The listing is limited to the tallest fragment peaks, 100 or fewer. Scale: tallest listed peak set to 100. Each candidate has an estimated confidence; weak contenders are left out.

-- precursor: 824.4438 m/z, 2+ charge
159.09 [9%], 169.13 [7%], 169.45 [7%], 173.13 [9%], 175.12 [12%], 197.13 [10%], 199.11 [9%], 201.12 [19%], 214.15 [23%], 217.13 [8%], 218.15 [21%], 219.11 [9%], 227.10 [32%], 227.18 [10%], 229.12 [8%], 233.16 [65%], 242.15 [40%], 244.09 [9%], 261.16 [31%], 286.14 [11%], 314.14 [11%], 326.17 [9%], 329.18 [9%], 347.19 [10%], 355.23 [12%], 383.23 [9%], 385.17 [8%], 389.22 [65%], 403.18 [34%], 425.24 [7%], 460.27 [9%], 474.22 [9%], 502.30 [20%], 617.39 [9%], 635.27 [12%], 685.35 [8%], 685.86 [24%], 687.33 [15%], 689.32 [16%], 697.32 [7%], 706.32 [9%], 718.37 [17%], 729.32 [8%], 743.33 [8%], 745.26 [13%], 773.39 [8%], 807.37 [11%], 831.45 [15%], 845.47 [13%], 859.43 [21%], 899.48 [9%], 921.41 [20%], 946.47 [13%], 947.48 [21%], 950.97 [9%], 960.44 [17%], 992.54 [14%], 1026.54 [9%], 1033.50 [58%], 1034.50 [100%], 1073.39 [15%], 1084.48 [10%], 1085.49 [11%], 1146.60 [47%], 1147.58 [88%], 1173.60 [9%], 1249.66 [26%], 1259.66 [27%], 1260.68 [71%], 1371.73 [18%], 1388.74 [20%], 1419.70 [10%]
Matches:
1. FLQLLSDLEELEAK	99%
Formula: C75H122N16O25
Intensity explained: 34%
Protein: Vacuolar ATPase assembly protein VMA22 (Ccdc115, G3HXE0)
Residues: 14-27
Taxon: Cricetulus griseus
Marked peaks: 201.12 y2-NH3+; 218.15 y2+; 233.16 a2+; 261.16 b2+; 329.18 y3-H2O+; 347.19 y3+; 355.23 int(LQL); 389.22 b3+; 460.27 y4+; 502.30 b4+; 685.35 y12-H2O++; 685.86 y12-NH3++; 718.37 y6+; 831.45 y7+; 946.47 y8+; 1033.50 y9+; 1146.60 y10+; 1259.66 y11+

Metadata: Sample from Cricetulus griseus. The sample: strain: CHO-K1 (monoclonal antibody producing); material: cells; medium: SFM-II; treatment: temperature shift to 31 °C. Proteins were subjected to digestion with trypsin. Setup: Orbitrap Eclipse, HCD.